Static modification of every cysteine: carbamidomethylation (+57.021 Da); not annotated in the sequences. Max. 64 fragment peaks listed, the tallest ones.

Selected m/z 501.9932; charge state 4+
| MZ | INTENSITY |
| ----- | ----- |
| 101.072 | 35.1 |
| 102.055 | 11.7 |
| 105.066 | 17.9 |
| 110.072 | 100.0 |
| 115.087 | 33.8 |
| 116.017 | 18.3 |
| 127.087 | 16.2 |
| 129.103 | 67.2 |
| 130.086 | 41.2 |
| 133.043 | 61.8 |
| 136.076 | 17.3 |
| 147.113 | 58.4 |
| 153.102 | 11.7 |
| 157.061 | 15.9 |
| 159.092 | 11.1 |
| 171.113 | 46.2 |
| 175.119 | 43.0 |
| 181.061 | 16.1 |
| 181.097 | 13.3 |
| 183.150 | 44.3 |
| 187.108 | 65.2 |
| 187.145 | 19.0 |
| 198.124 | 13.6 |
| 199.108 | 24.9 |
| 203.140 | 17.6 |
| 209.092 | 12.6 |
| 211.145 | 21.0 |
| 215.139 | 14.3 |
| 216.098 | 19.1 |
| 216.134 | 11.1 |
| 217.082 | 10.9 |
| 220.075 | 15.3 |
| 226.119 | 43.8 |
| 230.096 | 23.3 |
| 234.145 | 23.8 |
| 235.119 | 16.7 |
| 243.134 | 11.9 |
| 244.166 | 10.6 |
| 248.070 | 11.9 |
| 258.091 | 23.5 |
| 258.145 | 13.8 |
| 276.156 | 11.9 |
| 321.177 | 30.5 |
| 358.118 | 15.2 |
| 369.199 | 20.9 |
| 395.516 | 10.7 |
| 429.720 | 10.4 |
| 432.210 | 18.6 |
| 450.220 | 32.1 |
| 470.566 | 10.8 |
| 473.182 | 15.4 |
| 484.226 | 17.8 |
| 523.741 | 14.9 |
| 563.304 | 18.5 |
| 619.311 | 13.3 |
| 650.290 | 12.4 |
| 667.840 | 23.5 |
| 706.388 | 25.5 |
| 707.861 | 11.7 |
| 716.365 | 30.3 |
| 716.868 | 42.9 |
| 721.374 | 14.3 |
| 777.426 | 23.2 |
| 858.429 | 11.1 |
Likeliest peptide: TPCSQPPHIEHGTIESSK (confidence 0.99)
PTMs: only the fixed ones
Chemical formula: C84H133N25O30S
Theoretical neutral mass: 2003.9371 Da
Precursor mass error: +3.3 ppm
Bond coverage: 11 of 17
Source protein: Complement factor H (CFH, F7E3H8)
Position in protein: 874-891
Taxon: Equus caballus
Residues whose order the peaks leave open: T1-P2, C3-Q5, H8-E10, G12-T13
Fragment matches: 101.07 (imm(Q)) | 102.06 (imm(E)) | 110.07 (imm(H)) | 129.10 (y1-18) | 130.09 (y1-17) | 133.04 (imm(C(cam))) | 147.11 (y1) | 171.11 (a2) | 181.10 (b2-18) | 199.11 (b2) | 216.13 (y2-18) | 234.15 (y2) | 321.18 (y3) | 429.72 (y8(2+)) | 432.21 (y4-18) | 450.22 (y4) | 473.18 (internal PCSQ) | 563.30 (y5) | 619.31 (y11(2+)) | 667.84 (y12(2+)) | 716.37 (y13(2+)) | 716.87 (y13(2+) isotope) | 721.37 (y7) | 858.43 (y8)

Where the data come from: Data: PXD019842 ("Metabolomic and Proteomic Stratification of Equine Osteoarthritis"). The material is from Equus caballus. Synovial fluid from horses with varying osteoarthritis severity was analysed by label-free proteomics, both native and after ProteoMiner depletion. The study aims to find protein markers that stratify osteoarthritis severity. The sample: material: synovial fluid; extract: ProteoMiner depleted. Protease: trypsin. Analysis was carried out on Q Exactive.